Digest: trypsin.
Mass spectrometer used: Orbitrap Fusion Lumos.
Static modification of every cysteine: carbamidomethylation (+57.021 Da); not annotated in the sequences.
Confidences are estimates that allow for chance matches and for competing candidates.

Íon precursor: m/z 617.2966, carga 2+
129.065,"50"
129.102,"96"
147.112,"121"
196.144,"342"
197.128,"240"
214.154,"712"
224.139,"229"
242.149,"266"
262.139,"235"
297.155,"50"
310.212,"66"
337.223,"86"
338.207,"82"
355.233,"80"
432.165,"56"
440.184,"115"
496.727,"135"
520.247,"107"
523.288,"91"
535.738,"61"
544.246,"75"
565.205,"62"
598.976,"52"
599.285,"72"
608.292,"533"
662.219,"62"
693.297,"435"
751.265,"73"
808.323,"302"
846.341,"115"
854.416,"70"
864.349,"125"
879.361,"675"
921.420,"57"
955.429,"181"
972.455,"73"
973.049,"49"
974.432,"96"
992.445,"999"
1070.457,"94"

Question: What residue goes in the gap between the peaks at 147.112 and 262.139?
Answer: Observed 115.027, residue mass 115.027, matched to aspartate (D).

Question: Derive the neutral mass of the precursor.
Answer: By the relation M = (m/z − 1.00728) × 2, M is 1232.579 Da.

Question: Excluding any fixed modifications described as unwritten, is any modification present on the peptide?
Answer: No, none to report.

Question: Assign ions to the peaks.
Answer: y1-18 = 129.102; y1 = 147.112; a2 = 214.154; b2-18 = 224.139; b2 = 242.149; y2 = 262.139; b3-18 = 337.223; b3-17 = 338.207; b3 = 355.233; int. DCR = 432.165; y7^2+ = 440.184; y8^2+ = 496.727; b5-18 = 523.288; b9^2+ = 544.246; precursor-18^2+ = 608.292; y5 = 693.297; y6 = 808.323; y7 = 879.361; b8-17 = 955.429; b8 = 972.455; y8-18 = 974.432; y8 = 992.445; b9-17 = 1070.457

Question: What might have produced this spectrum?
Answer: QIIADCRDDK (confidence 0.99)